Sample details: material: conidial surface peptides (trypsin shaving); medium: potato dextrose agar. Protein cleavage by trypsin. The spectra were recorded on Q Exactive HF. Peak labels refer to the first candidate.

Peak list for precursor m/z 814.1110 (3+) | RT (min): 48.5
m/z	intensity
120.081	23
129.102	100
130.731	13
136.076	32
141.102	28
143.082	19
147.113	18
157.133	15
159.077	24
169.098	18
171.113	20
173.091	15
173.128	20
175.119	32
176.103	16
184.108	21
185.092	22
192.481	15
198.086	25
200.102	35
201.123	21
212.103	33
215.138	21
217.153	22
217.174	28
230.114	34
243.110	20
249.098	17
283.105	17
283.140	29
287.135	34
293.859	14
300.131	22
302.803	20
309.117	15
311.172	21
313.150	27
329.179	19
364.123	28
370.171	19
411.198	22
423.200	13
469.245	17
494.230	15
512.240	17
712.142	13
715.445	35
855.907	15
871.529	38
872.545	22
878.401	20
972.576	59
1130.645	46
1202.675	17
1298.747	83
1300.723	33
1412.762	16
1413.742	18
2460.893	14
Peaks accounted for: 143.082 is b2, 175.119 is y1, 200.102 is b3, 212.103 is internal-AGT-H2O, 230.114 is internal-AGT, 283.140 is b4-H2O, 287.135 is internal-TGQ, 300.131 is internal-GQN, 329.179 is internal-GATV, 370.171 is internal-NPAS, 411.198 is b6-H2O, 512.240 is b7-H2O, 715.445 is y6, 871.529 is y8, 972.576 is y9, 1130.645 is y11, 1298.747 is y13, 1412.762 is y14
Candidate: AAGTGATVITGQNPASATGVGKEILR
Estimated probability: 90%
Modified residues: none | Calculated mass: 2439.3082 Da | Mass error: +1.2 ppm | Matched intensity: 40% | Backbone bonds with an ion: 9 of 25 | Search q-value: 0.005 | Precursor neutral mass: 2439.311 Da | Order taken from the database: T4-Q12, P14-A15, S16-A17, G19-V20, G21-L25